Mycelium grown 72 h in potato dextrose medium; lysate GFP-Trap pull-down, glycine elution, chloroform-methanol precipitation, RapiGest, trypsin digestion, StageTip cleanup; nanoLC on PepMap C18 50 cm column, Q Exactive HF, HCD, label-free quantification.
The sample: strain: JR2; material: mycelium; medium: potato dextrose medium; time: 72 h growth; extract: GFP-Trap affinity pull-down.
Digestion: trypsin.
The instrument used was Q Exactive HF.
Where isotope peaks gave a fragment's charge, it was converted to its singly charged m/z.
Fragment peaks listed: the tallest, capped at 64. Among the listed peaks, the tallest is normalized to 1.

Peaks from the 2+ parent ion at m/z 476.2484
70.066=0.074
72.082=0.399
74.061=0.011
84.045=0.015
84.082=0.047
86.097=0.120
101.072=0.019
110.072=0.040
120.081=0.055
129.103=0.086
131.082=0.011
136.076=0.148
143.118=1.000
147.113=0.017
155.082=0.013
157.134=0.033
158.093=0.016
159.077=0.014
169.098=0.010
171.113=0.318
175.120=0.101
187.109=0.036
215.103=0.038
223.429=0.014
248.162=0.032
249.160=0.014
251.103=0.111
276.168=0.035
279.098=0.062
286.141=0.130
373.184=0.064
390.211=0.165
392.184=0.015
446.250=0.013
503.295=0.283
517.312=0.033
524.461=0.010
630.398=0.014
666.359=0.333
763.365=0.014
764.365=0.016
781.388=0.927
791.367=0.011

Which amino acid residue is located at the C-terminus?
Arginine, symbol R.

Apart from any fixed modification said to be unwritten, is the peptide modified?
No, there is none to report.

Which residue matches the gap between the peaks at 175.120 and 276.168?
The gap comes to 101.048. The residue that fits is threonine (T), residue mass 101.048.

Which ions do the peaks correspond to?
143.118 = a2+ | 781.388 = y6+ | 72.082 = Imm-V | 666.359 = y5+ | 171.113 = b2+ | 503.295 = y4+ | 390.211 = y3+ | 136.076 = Imm-Y | 286.141 = b3+ | 86.097 = Imm-L/I | 251.103 = int. DY-CO | 175.120 = y1+ | 373.184 = y3-NH3+ | 279.098 = int. DY | 215.103 = int. VD | 187.109 = int. VD-CO | 276.168 = y2+ | 764.365 = y6-NH3+ | 158.093 = y1-NH3+ | 392.184 = int. DYL | 74.061 = Imm-T

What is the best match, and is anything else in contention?
#1 AVDYLNTR (confidence 0.99)

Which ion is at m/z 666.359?
The peak at m/z 666.359 belongs to y5+, i.e. the last 5 residues (YLNTR), charge 1+.

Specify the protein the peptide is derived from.
Phosphoenolpyruvate carboxykinase (ATP) (VDGE_07446, A0A444RQC2), residues 180 to 187; it is shared, with other genes numbering 1.

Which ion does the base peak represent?
What appears at m/z 143.118 is a2+, namely the first 2 residues (AV), charge 1+, minus CO.